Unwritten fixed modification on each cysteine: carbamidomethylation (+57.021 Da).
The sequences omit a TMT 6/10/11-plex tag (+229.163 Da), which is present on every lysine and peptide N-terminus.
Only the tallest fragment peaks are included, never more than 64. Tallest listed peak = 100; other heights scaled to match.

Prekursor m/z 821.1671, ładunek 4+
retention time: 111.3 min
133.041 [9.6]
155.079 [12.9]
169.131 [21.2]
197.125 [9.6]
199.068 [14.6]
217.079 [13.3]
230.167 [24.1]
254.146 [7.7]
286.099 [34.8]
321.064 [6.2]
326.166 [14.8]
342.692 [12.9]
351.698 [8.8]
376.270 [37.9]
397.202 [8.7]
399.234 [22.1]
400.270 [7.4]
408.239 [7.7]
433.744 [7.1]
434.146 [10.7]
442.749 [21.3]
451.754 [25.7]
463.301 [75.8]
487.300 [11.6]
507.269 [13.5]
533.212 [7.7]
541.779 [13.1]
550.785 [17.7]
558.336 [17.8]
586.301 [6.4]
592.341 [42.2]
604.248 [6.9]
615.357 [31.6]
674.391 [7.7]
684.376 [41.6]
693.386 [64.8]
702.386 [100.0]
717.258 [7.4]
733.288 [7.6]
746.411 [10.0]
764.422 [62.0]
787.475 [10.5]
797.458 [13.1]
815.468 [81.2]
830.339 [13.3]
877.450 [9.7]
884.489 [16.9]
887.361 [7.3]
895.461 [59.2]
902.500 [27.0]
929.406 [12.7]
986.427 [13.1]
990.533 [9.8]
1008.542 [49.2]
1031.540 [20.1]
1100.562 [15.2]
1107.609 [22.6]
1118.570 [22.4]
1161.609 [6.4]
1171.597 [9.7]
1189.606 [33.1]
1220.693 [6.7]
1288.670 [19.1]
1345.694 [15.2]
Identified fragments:
133.041: imm. C(cam)
155.079: int. GP
169.131: int. PV-CO
197.125: int. PV
199.068: int. SE-H2O
217.079: int. SE
230.167: cleaved tag
254.146: int. VGP
321.064: int. CC
326.166: int. PVE
376.270: y1
397.202: int. PVEA
400.270: b2
434.146: int. CCL
463.301: y2
487.300: b3
533.212: int. CCLV
558.336: b4
592.341: y3
615.357: b5
674.391: a6
684.376: b6-H2O
693.386: y4
702.386: b6
717.258: int. PVEACC
746.411: y5-H2O
764.422: y5
787.475: a7
797.458: b7-H2O
815.468: b7
877.450: y6-H2O
884.489: b8-H2O
895.461: y6
902.500: b8
990.533: y7-H2O
1008.542: y7
1031.540: b9
1100.562: b10-H2O
1107.609: y8
1118.570: b10
1161.609: a11
1171.597: b11-H2O
1189.606: b11
1220.693: y9
1288.670: b12
1345.694: b13
Assignment: GLSAGSLSESAVGPVEACCLVIMATESK (0.99)
Modified residues: only the fixed ones
Theoretical neutral mass: 3280.6759 Da
Share of listed intensity explained: 82%
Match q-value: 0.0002
Species: Mus musculus
Residues whose order the peaks leave open: G1-L2, P14-C19

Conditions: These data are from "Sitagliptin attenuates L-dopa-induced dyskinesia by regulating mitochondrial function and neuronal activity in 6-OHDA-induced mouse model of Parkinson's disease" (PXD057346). The sample was obtained from Mus musculus. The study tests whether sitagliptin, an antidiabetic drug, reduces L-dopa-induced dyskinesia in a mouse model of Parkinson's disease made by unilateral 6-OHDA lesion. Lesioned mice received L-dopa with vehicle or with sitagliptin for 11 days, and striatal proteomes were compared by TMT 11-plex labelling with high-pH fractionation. Sample conditions: run type: fraction series; material: striatum; mixed conditions: vehicle + L-dopa and sitagliptin + L-dopa; fraction: fraction 05. Proteolytic enzyme: trypsin. The fragmentation method was HCD, and the measurements were made on Orbitrap Exploris 240.